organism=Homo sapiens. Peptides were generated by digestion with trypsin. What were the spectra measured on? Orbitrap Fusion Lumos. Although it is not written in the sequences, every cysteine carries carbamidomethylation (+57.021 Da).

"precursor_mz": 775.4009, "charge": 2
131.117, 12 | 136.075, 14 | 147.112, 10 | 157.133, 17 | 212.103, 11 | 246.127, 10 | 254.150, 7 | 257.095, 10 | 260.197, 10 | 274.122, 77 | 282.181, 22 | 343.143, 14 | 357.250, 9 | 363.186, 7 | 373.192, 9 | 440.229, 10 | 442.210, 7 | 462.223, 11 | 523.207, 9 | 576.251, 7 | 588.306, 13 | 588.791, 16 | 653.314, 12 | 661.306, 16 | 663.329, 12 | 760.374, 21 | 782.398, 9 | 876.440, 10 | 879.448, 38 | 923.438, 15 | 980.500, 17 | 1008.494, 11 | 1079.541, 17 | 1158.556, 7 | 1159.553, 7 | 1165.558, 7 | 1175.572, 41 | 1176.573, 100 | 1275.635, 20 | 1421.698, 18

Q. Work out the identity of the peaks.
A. 147.112 -> y(1) | 260.197 -> y(2) | 357.250 -> y(3) | 440.229 -> y(8) 2+ | 782.398 -> y(7) | 879.448 -> y(8) | 980.500 -> y(9) | 1421.698 -> y(13)

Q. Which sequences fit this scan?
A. KPNMVTPGHACPIK - 99%

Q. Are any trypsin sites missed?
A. No missed cleavages.

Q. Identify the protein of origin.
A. Fructose-bisphosphate aldolase C (ALDOC, P09972), residues 230 to 243.

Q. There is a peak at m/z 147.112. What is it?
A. The peak at m/z 147.112 belongs to y(1), i.e. the last residue (K), charge 1+.

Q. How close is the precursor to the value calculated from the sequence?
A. The m/z should be 775.4025 in theory, so the error is -2.1 ppm.